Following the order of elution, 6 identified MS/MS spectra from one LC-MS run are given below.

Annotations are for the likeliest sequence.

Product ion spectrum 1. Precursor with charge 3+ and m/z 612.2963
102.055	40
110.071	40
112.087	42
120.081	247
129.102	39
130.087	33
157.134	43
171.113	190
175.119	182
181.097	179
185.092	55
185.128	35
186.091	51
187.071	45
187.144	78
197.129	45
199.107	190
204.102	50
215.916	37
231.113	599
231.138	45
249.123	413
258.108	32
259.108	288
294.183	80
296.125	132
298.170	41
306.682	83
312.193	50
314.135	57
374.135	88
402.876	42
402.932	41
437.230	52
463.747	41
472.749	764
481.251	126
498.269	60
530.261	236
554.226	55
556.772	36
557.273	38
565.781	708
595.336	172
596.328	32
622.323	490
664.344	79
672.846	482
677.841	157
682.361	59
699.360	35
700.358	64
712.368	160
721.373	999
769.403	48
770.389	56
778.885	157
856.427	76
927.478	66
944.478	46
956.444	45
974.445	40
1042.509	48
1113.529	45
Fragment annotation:
y1	175.119
y5++	306.682
y8++	437.230
y9++	472.749
y10++	530.261
y11++	565.781
y12++	622.323
y13++	672.846
y14++	721.373
y14+++	481.251
y15++	778.885
y5-NH3	595.336
y5-NH3++	298.170
y6-NH3	682.361
y8-NH3	856.427
y9-H2O++	463.747
y11-NH3	1113.529
y11-H2O++	556.772
y14-H2O++	712.368
b2-H2O	259.108
b3-H2O	374.135
a1	102.055
a2	249.123
int(IA-CO)	157.134
int(PT-CO)	171.113
int(PT-H2O)	181.097
int(SP)	185.092
int(IA)	185.128
int(AD)	187.071
int(PT)	199.107
int(ADA)	258.108
int(PTI-H2O)	294.183
int(DPT-H2O)	296.125
int(PTI)	312.193
int(DPT)	314.135
R-NH3 immonium	112.087
F immonium	120.081
y11-H2O++ isotope	557.273
Candidates, best first:
1) EFDPTIADASSSPPSRR selected as M+2 (99%)
Monoisotopic mass: 1831.8701 Da
Matched intensity: 79%
Order not shown by the fragments: E1-F2, P13-R16

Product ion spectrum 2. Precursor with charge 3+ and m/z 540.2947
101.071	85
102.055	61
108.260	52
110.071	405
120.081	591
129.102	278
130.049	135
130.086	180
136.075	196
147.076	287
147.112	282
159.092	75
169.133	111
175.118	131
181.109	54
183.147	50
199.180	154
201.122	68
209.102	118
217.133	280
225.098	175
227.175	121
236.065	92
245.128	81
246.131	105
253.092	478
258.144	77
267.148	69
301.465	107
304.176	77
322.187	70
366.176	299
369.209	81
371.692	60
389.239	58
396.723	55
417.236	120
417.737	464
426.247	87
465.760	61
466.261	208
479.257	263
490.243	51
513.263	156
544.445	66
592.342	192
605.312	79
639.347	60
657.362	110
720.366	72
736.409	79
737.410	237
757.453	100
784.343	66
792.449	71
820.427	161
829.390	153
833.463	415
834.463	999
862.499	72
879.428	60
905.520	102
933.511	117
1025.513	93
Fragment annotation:
y1	147.112
y3	389.239
y5	605.312
y6++	371.692
y7	829.390
y9	1025.513
y9++	513.263
b2	253.092
b3	366.176
b4	479.257
b5	592.342
y1-H2O	129.102
y1-NH3	130.086
y2-H2O	258.144
a2	225.098
E immonium	102.055
H immonium	110.071
Candidates, best first:
1) DHLLIPVSHSELEK selected as M+2 (99%)
Monoisotopic mass: 1615.8570 Da
Matched intensity: 32%
Order not shown by the fragments: D1-H2, P6-V7, S10-E11, L12-E13

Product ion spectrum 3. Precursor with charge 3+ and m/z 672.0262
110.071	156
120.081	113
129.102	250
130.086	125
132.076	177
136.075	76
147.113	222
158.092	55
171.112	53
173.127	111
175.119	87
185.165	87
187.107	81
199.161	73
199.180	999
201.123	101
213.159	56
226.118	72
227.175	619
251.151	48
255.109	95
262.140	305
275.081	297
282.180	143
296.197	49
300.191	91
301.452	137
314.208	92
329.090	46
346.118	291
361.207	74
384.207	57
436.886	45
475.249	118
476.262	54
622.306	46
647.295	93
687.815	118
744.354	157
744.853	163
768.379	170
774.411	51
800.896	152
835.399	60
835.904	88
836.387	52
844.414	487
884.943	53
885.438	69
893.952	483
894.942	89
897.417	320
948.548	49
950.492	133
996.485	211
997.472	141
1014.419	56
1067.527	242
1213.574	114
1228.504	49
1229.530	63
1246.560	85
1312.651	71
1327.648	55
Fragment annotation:
y1	147.113
y2	262.140
y3	361.207
y4	475.249
y6	647.295
y11	1246.560
y12++	687.815
y13++	744.354
y14++	800.896
y15++	844.414
y16++	893.952
y17++	950.492
b2	227.175
y1-H2O	129.102
y1-NH3	130.086
y11-NH3	1229.530
y15-H2O++	835.399
y15-NH3++	835.904
y16-H2O++	884.943
y16-NH3++	885.438
a2	199.180
int(SL-CO)	173.127
int(LV-CO)	185.165
int(VS)	187.107
int(SL)	201.123
int(LV)	213.159
int(LVS-H2O)	282.180
int(SLL-H2O)	296.197
int(LVS)	300.191
int(SLL)	314.208
y13++ isotope	744.853
Candidates, best first:
1) ILVSLLQANREEGDNVDK selected as M+1 (99%)
Monoisotopic mass: 2012.0538 Da
Matched intensity: 61%
Order not shown by the fragments: A8-E12, G13-D14

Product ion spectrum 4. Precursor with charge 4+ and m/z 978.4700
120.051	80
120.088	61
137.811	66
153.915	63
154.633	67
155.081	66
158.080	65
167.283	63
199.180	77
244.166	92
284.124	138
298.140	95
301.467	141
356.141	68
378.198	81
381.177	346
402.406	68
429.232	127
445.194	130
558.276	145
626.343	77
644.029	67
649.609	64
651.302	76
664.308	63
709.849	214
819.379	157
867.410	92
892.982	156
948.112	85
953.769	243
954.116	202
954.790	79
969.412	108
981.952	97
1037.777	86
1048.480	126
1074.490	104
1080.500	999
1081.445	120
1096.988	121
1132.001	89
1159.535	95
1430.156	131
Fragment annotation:
y4	378.198
y7	651.302
y9	819.379
y14++	709.849
y17++	867.410
y19++	981.952
y21++	1096.988
y28++	1430.156
y28+++	953.769
y32+++	1080.500
b4	429.232
a2	199.180
int(PG)	155.081
int(PGE)	284.124
int(EPPG)	381.177
int(DSLE)	445.194
Candidates, best first:
1) LLDSLEPPGEPGPSTNITENDTVDGREEKPAASDSSGK selected as M+1 (90%)
Monoisotopic mass: 3908.8399 Da
Matched intensity: 54%
Order not shown by the fragments: L1-S4, L5-E6, P7-E10, P11-I17, T18-E19, N20-D21, T22-D24, G25-K29, P30-A31, A32-D34, S35-K38

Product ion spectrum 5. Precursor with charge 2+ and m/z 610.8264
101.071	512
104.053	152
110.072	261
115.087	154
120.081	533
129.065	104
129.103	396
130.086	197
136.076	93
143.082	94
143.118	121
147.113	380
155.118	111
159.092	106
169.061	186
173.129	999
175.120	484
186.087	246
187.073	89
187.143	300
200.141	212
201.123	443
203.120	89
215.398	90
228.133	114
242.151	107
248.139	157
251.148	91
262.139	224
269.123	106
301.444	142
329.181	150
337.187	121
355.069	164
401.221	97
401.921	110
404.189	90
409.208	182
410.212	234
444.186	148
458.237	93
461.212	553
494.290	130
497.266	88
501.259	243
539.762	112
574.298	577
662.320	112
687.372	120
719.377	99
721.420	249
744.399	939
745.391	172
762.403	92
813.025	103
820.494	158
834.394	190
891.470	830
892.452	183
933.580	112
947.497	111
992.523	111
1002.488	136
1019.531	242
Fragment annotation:
y1	175.120
y3	404.189
y4	461.212
y5	574.298
y6	687.372
y7	744.399
y8	891.470
y9	1019.531
b2	201.123
b3	329.181
y4-NH3	444.186
y9-NH3	1002.488
y9-H2O++	501.259
b4-H2O	458.237
a2	173.129
int(LQ)	242.151
Q immonium	101.071
F immonium	120.081
Candidates, best first:
1) SLQFGIIGNDR selected as M+1 (99%)
Monoisotopic mass: 1218.6357 Da
Matched intensity: 50%
Order not shown by the fragments: S1-L2, N9-D10

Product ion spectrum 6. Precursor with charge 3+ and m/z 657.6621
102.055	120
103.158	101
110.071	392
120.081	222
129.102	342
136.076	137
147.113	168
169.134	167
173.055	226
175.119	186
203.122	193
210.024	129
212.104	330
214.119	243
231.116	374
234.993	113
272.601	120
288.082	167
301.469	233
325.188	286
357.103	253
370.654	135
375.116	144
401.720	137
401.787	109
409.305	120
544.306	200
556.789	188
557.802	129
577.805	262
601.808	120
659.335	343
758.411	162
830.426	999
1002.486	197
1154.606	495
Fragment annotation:
y1	147.113
y7	830.426
y10	1154.606
y10++	577.805
b2	173.055
b3	288.082
b4	375.116
y1-H2O	129.102
b4-H2O	357.103
int(LPN)	325.188
E immonium	102.055
Candidates, best first:
1) N[+0.9840]GDSVMVLPNIPEEEAKK (90%)
Monoisotopic mass: 1969.9667 Da
Matched intensity: 42%
Order not shown by the fragments: N1-G2, V5-L8, P9-I11, P12-K17

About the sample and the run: Sample source (organism): Sus scrofa domesticus. Proteins were subjected to digestion with trypsin. Mass spectrometer: Q Exactive HF. Fragmentation method: HCD.